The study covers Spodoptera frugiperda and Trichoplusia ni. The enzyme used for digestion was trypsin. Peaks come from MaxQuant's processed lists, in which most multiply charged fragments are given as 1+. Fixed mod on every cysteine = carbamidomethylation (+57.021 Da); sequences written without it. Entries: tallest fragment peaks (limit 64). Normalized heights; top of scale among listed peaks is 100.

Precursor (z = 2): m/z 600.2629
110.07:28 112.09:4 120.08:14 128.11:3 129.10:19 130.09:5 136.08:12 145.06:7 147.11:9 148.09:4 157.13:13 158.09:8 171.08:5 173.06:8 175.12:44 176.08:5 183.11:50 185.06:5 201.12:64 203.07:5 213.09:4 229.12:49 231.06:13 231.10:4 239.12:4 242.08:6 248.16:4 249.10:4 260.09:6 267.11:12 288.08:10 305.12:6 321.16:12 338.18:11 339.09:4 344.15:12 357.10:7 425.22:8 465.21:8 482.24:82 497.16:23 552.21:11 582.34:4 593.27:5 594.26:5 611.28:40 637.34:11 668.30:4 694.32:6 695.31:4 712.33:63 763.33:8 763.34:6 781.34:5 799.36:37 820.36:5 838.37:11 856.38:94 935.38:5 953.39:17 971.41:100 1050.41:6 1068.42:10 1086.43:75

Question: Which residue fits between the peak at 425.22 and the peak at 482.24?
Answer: With a residue mass of 57.02, glycine (G) matches the gap of 57.02.

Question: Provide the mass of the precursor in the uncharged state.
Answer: The neutral mass is 1198.511 Da, from (m/z − 1.00728) × 2.

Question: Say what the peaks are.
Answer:
175.12 → y1 +R
338.18 → y2 +Y
425.22 → y3 +S
482.24 → y4 +G
611.28 → y5 +E
712.33 → y6 +T
799.36 → y7 +S
856.38 → y8 +G
971.41 → y9 +D
1086.43 → y10 +D
229.12 → b2 +LD
344.15 → b3 +D
158.09 → y1-NH3
321.16 → y2-NH3
465.21 → y4-NH3
593.27 → y5-H2O
594.26 → y5-NH3
694.32 → y6-H2O
781.34 → y7-H2O
838.37 → y8-H2O
953.39 → y9-H2O
1068.42 → y10-H2O
201.12 → a2
145.06 → internal GS
173.06 → internal DG
203.07 → internal DD-CO
213.09 → internal TE-H2O
231.06 → internal DD
231.10 → internal TE
242.08 → internal DGS-H2O
260.09 → internal DGS
288.08 → internal DDG
112.09 → R-NH3 immonium
136.08 → Y immonium

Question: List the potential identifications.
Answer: LDDGSTEGSYR
Match probability: 0.99

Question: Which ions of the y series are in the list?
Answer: y1, y2, y3, y4, y5, y6, y7, y8, y9 and y10.

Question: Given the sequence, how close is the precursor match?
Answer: Theory gives m/z 600.2624; the error is then +0.9 ppm.

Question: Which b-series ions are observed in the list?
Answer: b2 and b3.